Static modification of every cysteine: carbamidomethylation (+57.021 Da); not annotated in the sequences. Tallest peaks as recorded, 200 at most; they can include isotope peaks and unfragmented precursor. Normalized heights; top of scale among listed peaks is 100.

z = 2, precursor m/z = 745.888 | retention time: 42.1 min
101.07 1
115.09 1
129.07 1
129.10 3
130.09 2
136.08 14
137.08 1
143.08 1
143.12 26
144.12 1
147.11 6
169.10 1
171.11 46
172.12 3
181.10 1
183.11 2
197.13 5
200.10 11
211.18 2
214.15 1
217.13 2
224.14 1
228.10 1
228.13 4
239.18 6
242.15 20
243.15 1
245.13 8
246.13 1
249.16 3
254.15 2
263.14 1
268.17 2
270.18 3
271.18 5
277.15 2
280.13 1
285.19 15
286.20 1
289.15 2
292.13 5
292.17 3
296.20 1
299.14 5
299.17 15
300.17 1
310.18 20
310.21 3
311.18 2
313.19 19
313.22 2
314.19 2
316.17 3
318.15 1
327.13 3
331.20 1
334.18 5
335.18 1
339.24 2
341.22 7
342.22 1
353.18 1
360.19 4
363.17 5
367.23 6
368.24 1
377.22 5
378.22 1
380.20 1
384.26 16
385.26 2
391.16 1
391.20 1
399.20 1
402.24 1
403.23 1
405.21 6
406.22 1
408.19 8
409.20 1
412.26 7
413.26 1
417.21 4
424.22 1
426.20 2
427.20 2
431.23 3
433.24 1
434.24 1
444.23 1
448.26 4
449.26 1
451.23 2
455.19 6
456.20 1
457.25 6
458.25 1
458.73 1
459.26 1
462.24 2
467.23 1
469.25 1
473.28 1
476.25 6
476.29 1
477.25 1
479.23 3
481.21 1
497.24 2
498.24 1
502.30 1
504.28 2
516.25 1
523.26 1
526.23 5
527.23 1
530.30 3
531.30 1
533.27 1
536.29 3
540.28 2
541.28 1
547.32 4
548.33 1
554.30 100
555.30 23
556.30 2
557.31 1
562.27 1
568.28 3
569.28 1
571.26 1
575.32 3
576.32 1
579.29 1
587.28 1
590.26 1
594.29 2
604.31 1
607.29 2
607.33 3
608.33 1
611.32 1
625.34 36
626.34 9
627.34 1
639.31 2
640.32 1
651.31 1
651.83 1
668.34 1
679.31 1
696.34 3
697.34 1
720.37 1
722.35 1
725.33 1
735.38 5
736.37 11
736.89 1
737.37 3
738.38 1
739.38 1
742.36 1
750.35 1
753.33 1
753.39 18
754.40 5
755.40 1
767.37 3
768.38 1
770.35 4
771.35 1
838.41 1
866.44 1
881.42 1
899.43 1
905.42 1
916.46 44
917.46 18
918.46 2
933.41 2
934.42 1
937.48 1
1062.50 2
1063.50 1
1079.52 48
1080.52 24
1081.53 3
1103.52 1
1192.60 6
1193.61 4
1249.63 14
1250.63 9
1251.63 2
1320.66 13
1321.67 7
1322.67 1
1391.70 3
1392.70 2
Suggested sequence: VAAGLYYQAPFYK - firm
Calculated monoisotopic mass: 1489.7606 Da | Intensity explained: 80% | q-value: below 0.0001 | Measured neutral mass: 1489.761 Da
Peaks accounted for:
imm(Q): 101.07
AA-CO internal: 115.09
AG internal: 129.07
y1-H2O: 129.10
y1-NH3: 130.09
imm(Y): 136.08
imm(Y) isotope: 137.08
AA internal: 143.08
a2: 143.12
a2 isotope: 144.12
y1: 147.11
AP internal: 169.10
b2: 171.11
b2 isotope: 172.12
QA internal: 200.10
a3: 214.15
PF-CO internal: 217.13
b3-H2O: 224.14
b3: 242.15
b3 isotope: 243.15
PF internal: 245.13
PF internal isotope: 246.13
LY-CO internal: 249.16
a4: 271.18
LY internal: 277.15
YQ internal: 292.13
y2-H2O: 292.17
YY-CO internal: 299.14
b4: 299.17
b4 isotope: 300.17
y2: 310.18
y2 isotope: 311.18
AAGL internal: 313.19
AAGL internal isotope: 314.19
APF internal: 316.17
YY internal: 327.13
GLY internal: 334.18
YQA internal: 363.17
a5: 384.26
a5 isotope: 385.26
AGLY internal: 405.21
AGLY internal isotope: 406.22
PFY internal: 408.19
PFY internal isotope: 409.20
b5: 412.26
b5 isotope: 413.26
QAPF internal: 444.23
YYQ internal: 455.19
YYQ internal isotope: 456.20
y3: 457.25
y3 isotope: 458.25
y7(2+): 458.73
APFY internal: 479.23
GLYY internal: 497.24
YYQA internal: 526.23
YYQA internal isotope: 527.23
y4-H2O: 536.29
a6: 547.32
a6 isotope: 548.33
y4: 554.30
y4 isotope: 555.30
y4 2nd isotope: 556.30
y4 3rd isotope: 557.31
LYYQ internal: 568.28
LYYQ internal isotope: 569.28
b6: 575.32
b6 isotope: 576.32
y5: 625.34
y5 isotope: 626.34
y5 2nd isotope: 627.34
b7-H2O: 720.37
y6-NH3: 736.37
p-H2O(2+): 736.89
y6-NH3 isotope: 737.37
y6-NH3 2nd isotope: 738.38
y6-NH3 3rd isotope: 739.38
y6: 753.39
y6 isotope: 754.40
y6 2nd isotope: 755.40
b8: 866.44
y7-NH3: 899.43
y7: 916.46
y7 isotope: 917.46
y7 2nd isotope: 918.46
b9: 937.48
y8-NH3: 1062.50
y8-NH3 isotope: 1063.50
y8: 1079.52
y8 isotope: 1080.52
y8 2nd isotope: 1081.53
y9: 1192.60
y9 isotope: 1193.61
y10: 1249.63
y10 isotope: 1250.63
y10 2nd isotope: 1251.63
y11: 1320.66
y11 isotope: 1321.67
y11 2nd isotope: 1322.67
y12: 1391.70
y12 isotope: 1392.70

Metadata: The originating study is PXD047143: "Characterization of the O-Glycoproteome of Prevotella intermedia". Sample source (organism): Prevotella intermedia ATCC 25611 = DSM 20706. Conditions of this sample: strain: ATCC 25611. The digestion used trypsin. Acquisition instrument: Orbitrap Fusion Lumos.